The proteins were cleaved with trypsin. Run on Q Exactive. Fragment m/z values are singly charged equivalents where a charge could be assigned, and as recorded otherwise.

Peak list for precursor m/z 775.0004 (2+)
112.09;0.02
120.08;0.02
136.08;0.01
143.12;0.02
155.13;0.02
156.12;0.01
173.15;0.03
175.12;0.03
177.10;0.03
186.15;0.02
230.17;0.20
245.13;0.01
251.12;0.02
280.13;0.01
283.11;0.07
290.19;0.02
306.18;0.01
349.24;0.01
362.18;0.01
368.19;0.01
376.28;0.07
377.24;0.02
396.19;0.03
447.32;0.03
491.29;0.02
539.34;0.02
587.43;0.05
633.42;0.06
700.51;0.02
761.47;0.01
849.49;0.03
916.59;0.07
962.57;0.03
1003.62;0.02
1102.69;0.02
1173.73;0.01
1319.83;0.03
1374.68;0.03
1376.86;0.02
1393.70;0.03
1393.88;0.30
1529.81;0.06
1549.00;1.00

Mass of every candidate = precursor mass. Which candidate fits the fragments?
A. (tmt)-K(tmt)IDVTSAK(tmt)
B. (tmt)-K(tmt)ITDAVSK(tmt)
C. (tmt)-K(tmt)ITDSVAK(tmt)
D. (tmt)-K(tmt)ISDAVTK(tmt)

C. b and y ions matched in the spectrum: 8 for A, 8 for B, 11 for C and 6 for D.

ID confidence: very strong
Marked peaks:
1549.00 p
230.17 intact tag
376.28 y1
916.59 b4
633.42 y4
587.43 b1
447.32 y2
962.57 y7
849.49 y6
1102.69 b6
1003.62 b5
700.51 b2
1173.73 b7